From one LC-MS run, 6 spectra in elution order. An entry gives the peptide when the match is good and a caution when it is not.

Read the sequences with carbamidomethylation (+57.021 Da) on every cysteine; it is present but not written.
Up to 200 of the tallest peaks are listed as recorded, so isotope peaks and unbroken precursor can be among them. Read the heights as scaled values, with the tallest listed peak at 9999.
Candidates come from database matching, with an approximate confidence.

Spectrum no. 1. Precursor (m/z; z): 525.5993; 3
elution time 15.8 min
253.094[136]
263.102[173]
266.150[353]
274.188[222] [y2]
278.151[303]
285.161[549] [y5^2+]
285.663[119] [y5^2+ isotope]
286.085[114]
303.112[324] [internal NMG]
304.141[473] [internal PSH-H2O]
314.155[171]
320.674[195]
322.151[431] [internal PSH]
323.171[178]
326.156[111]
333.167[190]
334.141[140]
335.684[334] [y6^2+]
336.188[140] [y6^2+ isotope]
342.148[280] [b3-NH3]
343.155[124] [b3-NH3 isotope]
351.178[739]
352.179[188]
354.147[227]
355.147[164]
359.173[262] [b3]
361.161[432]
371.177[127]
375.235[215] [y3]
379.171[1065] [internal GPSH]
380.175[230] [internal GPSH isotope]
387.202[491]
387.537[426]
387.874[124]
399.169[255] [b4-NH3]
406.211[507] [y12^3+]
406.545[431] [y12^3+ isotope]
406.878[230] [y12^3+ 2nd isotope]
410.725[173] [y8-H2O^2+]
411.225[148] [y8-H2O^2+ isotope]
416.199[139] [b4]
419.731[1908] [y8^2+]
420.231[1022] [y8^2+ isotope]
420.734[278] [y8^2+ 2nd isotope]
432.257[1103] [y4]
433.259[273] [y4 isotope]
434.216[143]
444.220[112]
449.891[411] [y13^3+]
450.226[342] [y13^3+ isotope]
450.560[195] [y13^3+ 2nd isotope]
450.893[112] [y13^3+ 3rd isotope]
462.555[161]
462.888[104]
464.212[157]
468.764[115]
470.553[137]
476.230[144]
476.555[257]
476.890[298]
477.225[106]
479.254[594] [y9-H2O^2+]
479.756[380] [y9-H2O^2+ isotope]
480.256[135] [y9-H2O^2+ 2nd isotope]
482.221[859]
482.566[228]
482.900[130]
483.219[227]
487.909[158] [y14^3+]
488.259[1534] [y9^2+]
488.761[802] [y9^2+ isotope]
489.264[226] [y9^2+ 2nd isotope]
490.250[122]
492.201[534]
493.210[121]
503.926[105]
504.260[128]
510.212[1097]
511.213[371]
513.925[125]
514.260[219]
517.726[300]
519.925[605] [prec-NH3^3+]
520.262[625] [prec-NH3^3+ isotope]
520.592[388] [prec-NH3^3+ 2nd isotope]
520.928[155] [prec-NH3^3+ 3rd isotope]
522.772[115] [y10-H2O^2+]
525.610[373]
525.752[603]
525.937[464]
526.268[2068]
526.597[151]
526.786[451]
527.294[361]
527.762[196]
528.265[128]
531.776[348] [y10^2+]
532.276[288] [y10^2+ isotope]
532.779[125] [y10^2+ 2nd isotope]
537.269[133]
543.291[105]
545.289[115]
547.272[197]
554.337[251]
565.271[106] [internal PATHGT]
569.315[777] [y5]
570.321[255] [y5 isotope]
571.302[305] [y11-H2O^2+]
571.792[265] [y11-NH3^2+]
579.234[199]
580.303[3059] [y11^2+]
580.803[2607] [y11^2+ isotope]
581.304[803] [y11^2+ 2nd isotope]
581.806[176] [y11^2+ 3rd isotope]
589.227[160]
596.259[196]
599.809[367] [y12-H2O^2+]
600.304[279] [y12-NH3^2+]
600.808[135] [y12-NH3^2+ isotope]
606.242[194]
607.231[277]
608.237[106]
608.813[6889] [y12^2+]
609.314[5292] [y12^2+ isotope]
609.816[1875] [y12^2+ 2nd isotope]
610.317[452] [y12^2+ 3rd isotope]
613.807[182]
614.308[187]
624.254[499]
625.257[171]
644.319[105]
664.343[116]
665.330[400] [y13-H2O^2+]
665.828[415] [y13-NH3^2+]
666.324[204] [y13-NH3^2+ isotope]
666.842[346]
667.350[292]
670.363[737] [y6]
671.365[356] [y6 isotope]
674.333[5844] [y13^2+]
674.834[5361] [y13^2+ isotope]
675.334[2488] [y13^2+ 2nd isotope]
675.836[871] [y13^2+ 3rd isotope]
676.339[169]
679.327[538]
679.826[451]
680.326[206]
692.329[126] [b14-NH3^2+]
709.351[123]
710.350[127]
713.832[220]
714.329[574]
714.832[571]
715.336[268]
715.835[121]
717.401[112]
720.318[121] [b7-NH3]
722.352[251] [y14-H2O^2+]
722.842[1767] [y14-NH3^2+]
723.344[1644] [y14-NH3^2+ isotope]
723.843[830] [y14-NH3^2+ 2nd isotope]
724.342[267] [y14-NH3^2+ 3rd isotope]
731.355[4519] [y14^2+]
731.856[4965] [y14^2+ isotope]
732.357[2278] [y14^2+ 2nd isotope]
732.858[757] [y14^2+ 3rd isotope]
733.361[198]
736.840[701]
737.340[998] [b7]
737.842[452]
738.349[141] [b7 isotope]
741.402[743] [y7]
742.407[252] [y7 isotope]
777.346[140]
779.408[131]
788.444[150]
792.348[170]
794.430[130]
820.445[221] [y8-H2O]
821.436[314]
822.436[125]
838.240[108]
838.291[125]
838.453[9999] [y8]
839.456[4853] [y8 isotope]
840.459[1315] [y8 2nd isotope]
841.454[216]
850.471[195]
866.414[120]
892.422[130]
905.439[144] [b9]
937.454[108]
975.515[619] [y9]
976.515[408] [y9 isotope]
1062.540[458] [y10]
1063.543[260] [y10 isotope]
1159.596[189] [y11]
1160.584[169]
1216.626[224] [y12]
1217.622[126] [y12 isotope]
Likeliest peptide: INMGPSHPATHGTVR (prob. 0.99)
Calculated mass: 1573.7783 Da; Precursor error: -1.4 ppm; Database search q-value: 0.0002; Protein's organism: Myxococcus xanthus; Observed mass: 1573.776 Da; Stretches of unproven order: V14-R15

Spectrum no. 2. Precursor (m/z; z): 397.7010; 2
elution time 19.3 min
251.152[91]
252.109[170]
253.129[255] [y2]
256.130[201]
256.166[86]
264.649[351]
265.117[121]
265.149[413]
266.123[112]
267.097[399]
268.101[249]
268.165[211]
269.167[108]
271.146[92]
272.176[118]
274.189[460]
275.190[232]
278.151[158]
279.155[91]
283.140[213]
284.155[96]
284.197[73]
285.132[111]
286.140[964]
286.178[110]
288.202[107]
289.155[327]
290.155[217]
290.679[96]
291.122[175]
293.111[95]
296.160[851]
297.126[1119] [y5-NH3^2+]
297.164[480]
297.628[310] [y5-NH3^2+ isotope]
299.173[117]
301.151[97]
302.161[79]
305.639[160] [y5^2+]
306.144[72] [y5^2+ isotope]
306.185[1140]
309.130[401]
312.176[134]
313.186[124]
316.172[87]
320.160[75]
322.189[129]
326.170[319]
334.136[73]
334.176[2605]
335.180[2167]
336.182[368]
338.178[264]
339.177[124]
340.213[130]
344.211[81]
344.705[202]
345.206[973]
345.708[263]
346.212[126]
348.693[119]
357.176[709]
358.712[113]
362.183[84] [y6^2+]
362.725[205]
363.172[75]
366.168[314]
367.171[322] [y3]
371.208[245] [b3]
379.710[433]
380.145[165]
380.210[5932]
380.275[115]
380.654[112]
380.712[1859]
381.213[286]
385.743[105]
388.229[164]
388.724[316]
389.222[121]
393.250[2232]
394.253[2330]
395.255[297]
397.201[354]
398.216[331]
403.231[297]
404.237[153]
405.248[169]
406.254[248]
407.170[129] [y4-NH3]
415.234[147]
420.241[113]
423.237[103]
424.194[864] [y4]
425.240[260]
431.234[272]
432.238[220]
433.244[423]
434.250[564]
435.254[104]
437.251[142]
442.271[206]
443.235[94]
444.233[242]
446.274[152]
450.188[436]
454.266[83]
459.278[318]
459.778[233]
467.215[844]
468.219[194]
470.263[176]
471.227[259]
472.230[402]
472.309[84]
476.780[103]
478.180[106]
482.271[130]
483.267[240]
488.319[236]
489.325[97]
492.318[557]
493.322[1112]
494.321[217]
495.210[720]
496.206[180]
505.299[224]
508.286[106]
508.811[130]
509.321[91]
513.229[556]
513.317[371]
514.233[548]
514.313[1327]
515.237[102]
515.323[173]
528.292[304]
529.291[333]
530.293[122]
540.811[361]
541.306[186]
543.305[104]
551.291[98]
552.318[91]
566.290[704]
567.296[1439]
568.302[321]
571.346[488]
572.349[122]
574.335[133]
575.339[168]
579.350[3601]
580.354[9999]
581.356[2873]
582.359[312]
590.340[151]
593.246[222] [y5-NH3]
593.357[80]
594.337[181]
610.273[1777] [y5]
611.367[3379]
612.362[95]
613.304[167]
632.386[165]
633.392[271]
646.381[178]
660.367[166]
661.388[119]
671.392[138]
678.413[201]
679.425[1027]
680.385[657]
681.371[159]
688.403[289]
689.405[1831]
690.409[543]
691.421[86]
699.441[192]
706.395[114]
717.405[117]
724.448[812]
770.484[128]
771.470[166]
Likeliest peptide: ALWGNHP (prob. 0.35)
Observed mass: 793.387 Da

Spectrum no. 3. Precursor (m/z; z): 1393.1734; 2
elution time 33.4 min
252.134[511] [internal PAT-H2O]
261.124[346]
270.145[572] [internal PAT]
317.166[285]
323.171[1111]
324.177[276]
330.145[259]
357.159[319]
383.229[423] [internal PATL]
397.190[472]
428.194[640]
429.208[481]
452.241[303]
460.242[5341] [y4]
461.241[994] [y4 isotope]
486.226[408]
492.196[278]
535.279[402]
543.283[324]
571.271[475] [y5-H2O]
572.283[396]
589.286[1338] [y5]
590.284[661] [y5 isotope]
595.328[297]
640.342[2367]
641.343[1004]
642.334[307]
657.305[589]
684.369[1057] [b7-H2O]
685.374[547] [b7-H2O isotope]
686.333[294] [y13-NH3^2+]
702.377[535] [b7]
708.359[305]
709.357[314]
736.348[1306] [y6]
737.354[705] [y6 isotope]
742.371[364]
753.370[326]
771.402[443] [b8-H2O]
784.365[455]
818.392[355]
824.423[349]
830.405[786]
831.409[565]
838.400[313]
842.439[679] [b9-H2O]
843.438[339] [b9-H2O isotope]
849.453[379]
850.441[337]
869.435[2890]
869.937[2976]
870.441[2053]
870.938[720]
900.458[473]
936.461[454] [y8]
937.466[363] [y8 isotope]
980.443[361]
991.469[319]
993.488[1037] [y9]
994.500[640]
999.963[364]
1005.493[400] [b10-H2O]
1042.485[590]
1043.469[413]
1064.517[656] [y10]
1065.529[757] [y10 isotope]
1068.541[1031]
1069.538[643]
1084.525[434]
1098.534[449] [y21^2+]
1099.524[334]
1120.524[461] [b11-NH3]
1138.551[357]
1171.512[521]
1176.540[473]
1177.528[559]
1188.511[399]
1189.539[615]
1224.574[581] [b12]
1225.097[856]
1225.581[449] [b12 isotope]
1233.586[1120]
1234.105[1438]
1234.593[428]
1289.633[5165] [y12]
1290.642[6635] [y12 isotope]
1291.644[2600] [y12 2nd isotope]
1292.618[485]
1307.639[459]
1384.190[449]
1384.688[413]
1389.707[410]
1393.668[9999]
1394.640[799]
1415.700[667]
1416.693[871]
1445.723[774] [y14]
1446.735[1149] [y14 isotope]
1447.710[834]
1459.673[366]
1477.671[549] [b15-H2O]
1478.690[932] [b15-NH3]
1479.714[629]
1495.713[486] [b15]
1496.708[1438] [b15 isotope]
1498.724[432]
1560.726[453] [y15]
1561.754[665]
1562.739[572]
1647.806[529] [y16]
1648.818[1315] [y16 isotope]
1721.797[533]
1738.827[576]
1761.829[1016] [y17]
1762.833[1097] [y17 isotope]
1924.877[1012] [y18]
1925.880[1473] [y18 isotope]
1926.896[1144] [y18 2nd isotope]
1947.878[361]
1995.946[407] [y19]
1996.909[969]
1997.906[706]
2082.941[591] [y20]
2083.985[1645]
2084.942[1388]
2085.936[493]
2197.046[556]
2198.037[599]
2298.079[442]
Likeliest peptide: ATFPATLSAYNSN(deam)GVPQAGSLFEPDTK with an M+1 precursor (prob. 0.90)
Calculated mass: 2783.3290 Da; Protein's organism: Myxococcus xanthus; Observed mass: 2784.332 Da (M+1 peak); Stretches of unproven order: A1-T6, G14-V15, P16-Q17, S20-L21, P24-K27

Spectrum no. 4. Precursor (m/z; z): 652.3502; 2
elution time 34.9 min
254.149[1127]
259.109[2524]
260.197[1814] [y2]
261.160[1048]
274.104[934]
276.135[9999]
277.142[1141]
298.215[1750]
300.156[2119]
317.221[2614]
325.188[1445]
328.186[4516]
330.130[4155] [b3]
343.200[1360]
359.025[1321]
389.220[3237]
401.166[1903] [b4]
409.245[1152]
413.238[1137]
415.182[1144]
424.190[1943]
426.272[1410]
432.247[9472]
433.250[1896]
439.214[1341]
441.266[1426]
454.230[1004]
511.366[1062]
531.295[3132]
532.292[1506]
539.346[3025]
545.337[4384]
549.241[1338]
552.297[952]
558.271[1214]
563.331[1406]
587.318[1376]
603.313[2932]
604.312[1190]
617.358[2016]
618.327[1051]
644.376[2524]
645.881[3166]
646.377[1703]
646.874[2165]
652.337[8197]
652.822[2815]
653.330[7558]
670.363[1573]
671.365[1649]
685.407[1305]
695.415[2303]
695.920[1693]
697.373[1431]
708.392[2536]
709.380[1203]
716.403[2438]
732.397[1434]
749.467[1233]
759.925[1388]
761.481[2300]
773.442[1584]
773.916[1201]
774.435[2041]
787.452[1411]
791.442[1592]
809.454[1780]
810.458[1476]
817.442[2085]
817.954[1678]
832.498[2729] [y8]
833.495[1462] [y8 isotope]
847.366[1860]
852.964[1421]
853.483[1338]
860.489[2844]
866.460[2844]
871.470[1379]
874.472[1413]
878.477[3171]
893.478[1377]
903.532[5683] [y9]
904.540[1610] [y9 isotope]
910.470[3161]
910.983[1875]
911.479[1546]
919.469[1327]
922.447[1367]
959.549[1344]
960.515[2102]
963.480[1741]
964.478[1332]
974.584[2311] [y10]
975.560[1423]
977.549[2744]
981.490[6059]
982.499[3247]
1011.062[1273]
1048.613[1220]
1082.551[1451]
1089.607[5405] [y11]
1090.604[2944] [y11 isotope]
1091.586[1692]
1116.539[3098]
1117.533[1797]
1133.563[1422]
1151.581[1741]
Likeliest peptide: DVDAAAAM(ox)VALLK (prob. 0.55)
Observed mass: 1302.686 Da

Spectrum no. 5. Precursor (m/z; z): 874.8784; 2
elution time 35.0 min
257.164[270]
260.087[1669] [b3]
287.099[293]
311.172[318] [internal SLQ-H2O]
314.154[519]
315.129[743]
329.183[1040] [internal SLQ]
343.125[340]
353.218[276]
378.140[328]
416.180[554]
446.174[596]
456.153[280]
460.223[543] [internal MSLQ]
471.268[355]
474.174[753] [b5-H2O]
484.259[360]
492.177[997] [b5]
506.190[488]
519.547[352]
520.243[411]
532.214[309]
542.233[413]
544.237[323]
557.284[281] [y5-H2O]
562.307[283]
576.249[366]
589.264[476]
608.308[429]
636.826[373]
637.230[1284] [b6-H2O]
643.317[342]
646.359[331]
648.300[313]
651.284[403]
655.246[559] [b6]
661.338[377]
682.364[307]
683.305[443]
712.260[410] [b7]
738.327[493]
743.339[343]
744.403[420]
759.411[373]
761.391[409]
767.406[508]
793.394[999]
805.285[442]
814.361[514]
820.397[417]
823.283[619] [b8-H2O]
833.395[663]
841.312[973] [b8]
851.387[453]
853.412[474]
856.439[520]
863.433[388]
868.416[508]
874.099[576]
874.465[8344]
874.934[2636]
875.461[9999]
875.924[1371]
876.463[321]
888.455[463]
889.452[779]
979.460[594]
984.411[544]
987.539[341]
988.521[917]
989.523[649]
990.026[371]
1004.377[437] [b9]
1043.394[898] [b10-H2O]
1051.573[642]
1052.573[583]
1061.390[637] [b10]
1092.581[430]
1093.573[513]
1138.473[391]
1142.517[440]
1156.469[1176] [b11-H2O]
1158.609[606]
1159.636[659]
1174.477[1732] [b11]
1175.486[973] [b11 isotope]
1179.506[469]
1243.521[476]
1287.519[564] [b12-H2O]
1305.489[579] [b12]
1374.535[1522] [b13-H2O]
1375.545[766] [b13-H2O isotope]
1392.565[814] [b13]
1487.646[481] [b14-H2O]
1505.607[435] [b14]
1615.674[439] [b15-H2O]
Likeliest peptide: GSDMTYGEYGLMSLQP (prob. 0.99)
Calculated mass: 1747.7433 Da; Precursor error: -0.6 ppm; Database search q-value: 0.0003; Protein's organism: Myxococcus xanthus; Observed mass: 1747.742 Da; Stretches of unproven order: G1-D3, M4-T5, Q15-P16

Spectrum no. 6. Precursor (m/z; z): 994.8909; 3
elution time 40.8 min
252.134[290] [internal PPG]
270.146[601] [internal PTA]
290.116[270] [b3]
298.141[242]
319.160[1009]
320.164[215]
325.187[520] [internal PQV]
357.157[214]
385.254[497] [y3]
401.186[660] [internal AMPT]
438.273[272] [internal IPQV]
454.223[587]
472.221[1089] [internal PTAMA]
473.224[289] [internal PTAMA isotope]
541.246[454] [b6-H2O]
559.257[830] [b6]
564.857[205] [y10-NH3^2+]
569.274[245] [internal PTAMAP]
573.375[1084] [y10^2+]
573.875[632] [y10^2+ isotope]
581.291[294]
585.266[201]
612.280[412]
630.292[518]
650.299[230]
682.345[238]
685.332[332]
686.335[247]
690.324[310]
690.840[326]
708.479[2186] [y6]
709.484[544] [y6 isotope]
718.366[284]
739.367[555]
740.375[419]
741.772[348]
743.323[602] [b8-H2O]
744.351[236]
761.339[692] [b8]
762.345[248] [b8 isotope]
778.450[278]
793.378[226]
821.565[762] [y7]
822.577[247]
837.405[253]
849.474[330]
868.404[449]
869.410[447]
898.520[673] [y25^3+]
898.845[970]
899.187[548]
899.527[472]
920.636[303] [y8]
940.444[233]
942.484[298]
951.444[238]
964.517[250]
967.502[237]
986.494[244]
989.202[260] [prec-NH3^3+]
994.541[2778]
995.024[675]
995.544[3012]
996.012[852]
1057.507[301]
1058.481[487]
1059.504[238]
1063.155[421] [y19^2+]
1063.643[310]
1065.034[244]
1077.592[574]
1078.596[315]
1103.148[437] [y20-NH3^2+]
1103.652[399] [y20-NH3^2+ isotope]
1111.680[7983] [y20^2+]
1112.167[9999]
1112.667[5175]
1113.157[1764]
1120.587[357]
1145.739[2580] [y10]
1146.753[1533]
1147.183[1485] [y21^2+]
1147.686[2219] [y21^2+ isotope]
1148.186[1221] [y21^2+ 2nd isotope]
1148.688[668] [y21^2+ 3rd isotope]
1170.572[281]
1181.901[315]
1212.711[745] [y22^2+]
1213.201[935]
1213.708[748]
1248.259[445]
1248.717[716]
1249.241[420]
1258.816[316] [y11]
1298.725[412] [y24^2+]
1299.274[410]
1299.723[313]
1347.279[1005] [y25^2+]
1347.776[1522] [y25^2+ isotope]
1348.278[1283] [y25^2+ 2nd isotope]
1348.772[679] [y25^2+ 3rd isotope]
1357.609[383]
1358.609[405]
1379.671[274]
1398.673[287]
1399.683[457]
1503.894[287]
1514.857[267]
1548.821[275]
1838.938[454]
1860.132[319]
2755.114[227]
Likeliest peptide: SAMPTAMAPPGLINKEDIPQVLPILPLR (prob. 0.90)
Calculated mass: 2981.6446 Da; Precursor error: +2.1 ppm; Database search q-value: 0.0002; Observed mass: 2981.651 Da; Stretches of unproven order: S1-M3, T5-A6, P10-D17, P19-Q20, P23-L25, P26-R28

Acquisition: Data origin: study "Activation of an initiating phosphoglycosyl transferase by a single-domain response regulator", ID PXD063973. Derived from Myxococcus xanthus DK 1622. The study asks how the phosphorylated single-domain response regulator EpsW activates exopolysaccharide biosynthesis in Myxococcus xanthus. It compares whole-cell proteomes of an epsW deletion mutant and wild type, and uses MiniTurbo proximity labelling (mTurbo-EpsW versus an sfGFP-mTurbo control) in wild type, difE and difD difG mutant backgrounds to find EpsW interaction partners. Sample conditions: strain: DK1622 background; material: cells. Proteolysis: trypsin. Spectra were recorded on Orbitrap Exploris 480 using HCD fragmentation.